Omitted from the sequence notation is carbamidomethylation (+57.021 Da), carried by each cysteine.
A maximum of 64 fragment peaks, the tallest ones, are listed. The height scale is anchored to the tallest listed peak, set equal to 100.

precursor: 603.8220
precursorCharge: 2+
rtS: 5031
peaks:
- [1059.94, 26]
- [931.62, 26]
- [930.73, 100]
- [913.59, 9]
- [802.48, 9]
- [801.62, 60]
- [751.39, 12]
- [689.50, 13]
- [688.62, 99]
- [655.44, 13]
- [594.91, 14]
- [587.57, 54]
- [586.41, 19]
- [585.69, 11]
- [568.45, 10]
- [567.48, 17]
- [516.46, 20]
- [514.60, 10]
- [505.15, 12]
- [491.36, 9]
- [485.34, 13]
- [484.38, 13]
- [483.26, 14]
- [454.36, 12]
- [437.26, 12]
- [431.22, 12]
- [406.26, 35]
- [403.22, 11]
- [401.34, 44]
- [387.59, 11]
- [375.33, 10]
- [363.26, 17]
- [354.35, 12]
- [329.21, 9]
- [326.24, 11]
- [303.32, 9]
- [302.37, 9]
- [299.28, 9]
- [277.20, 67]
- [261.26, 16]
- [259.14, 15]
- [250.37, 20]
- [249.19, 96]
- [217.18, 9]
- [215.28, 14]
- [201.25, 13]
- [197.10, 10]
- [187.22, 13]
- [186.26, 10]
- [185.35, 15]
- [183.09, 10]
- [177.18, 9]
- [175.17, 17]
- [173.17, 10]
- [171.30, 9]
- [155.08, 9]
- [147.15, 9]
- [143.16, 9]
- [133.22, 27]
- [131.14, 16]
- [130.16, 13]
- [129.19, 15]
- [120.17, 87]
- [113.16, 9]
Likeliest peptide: FEELTADLLR
Chance of being right: 99%
Modified residues: none; Intensity explained: 51%; Protein match: Chaperone protein DnaK (dnaK, Q9RY23); Location: 299-308; Taxon: Deinococcus radiodurans; Measured neutral mass: 1205.629 Da; Residues the ladder does not order: F1-E2
Annotated peaks: y1 at 175.17; a2 at 249.19; b2-H2O at 259.14; b2 at 277.20; y3 at 401.34; b3 at 406.26; a4 at 491.36; y4 at 516.46; y5 at 587.57; p-H2O^2+ at 594.91; y6 at 688.62; y6 M+1 at 689.50; y7 at 801.62; y7 M+1 at 802.48; y8-NH3 at 913.59; y8 at 930.73; y8 M+1 at 931.62

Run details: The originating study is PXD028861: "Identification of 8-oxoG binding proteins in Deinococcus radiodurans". The material is from Deinococcus radiodurans R1 = ATCC 13939 = DSM 20539. The proteins were cleaved with trypsin. The technique used to fragment the peptides was HCD. Low-resolution MS/MS; allow 0.5 m/z on fragment masses.